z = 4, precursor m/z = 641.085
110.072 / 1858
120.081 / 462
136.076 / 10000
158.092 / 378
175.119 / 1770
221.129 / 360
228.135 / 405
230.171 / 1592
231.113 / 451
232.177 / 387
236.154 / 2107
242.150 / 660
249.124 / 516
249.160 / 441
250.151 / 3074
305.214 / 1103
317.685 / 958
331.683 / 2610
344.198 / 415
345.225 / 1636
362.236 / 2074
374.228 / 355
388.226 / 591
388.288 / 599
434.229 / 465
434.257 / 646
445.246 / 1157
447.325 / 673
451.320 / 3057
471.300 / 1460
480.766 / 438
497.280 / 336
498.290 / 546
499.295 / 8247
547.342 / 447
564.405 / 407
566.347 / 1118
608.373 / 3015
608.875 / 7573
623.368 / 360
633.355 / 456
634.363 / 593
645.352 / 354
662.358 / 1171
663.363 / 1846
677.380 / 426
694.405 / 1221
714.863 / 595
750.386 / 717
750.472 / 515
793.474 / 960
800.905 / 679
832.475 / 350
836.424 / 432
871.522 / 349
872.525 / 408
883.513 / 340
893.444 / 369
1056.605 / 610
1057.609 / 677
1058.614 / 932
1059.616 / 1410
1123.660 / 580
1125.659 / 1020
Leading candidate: (+304.21)-GHYLNATAGTC(+57.02)EEMIK(+304.21)R isolated at M+2 (20%); or (+304.21)-GHYLNATAGTC(+57.02)EEMLK(+304.21)R isolated at M+2 (20%); or (+304.21)-GHYLN(+0.98)ATAGTC(+57.02)EEMIK(+304.21)R isolated at M+1 (10%)
Precursor neutral mass: 2560.311 Da (M+2 peak)
Marked peaks (first sequence):
110.072  imm. H
136.076  imm. Y
158.092  y1-NH3
175.119  y1
228.135  int(LN)
250.151  b2 2+
305.214  whole tag
331.683  b3 2+
362.236  b1
388.226  b4 2+
445.246  b5 2+
471.300  a2
480.766  b6 2+
499.295  b2
634.363  a3
662.358  b3
663.363  b3 isotope

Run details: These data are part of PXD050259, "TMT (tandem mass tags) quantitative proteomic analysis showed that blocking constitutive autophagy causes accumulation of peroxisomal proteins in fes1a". Sample organism: Arabidopsis thaliana. Sample conditions: material: seedlings; medium: MS solid medium. The protein sample was treated with trypsin for digestion. Instrument: Q Exactive HF; fragmentation: HCD.